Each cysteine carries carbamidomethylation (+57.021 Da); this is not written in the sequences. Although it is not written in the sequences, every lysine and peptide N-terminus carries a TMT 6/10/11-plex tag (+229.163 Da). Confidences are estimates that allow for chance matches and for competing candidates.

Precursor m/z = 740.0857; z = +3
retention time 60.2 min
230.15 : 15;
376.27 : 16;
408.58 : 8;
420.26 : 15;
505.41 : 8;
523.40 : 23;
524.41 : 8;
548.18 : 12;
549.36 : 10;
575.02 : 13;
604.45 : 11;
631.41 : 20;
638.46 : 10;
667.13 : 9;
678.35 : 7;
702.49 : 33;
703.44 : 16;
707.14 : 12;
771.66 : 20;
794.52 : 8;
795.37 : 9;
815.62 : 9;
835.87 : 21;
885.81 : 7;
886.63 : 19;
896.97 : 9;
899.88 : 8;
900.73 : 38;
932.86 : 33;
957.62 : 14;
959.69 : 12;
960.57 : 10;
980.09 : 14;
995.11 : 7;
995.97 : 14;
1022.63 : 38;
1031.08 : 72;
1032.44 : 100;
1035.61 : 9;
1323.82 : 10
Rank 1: AGGSEALAALLKEEASSR (0.99)
Molecular formula: C89[13C]8H166N24[15N]2O32; Calculated mass: 2217.2371 Da; Precursor mass error: -0.8 ppm; Intensity explained: 35%; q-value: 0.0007; Measured neutral mass: 2217.235 Da
Peak assignments:
b7²⁺ 408.58
y4 420.26
y5 549.36
y8²⁺ 575.02
b5 or y9²⁺ 631.41
y10²⁺ 667.13
y6 678.35
b6 or y11²⁺ 702.49
y13²⁺ 794.52
b7 815.62
b13²⁺ 835.87
b8 886.63
b14²⁺ 899.88
b9 957.62
y17²⁺ 959.69
b17²⁺ 1022.63
y7 1035.61

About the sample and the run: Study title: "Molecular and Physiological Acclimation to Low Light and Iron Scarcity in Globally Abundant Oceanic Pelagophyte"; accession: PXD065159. organism=Pelagomonas calceolata. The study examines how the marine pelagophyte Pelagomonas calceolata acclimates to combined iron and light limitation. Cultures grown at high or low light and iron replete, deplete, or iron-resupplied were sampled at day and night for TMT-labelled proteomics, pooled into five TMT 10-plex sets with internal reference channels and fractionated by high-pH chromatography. Cell pellets lysed, proteins reduced, alkylated, trypsin digested, C18 desalted, TMT10plex labelled with pooled reference channels, five sets fractionated by high-pH C18 and analysed on an LTQ Orbitrap Velos. Sample details: strain: CCMP1756; material: cells; medium: Aquil synthetic seawater; mixed conditions: iron replete, deplete and resupply at high and low light, day and night, plus pooled reference; fraction: 3. Protease used: trypsin. Fragmentation by CID; spectra measured on LTQ Orbitrap Velos. Fragments were measured at unit resolution, so match them within 0.5 m/z.